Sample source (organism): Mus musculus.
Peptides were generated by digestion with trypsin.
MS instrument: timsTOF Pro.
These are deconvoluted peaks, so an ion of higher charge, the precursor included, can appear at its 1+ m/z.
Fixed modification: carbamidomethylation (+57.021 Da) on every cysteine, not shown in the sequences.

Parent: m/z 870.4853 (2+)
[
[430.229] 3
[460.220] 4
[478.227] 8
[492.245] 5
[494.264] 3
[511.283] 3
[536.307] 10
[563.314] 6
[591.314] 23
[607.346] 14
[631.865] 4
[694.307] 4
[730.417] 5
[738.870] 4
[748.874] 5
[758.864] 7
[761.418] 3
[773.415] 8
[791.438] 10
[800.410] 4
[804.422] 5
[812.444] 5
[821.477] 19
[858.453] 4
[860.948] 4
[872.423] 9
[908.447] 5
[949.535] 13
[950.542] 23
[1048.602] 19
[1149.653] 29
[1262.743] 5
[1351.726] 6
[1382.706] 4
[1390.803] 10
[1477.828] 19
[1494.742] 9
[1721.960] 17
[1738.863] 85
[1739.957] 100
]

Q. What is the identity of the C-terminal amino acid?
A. Lysine (K).

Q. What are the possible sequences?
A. VYSQLTVQK(+86.04)AFLEK
Confidence: fairly high
Runners-up: -

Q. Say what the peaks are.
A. 1739.957 p, 1149.653 y9, 591.314 b5, 821.477 y6, 1477.828 y12, 1048.602 y8, 607.346 y5, 949.535 y7, 536.307 y4, 1390.803 y11, 791.438 b7, 773.415 b7-H2O, 478.227 b4, 1351.726 b11, 812.444 y13-NH3²⁺, 1262.743 y10, 492.245 internal-YSQL, 730.417 y12-H2O²⁺, 631.865 y10²⁺, 460.220 b4-H2O, 430.229 internal-SQLT

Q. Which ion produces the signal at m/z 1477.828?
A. The peak at m/z 1477.828 is assigned to y12, which represents the last 12 residues (SQLTVQKAFLEK), charge 1+.

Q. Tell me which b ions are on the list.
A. b4, b5, b7 and b11.

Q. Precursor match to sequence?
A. Compared with the calculated m/z (870.4825), the error amounts to +3.2 ppm.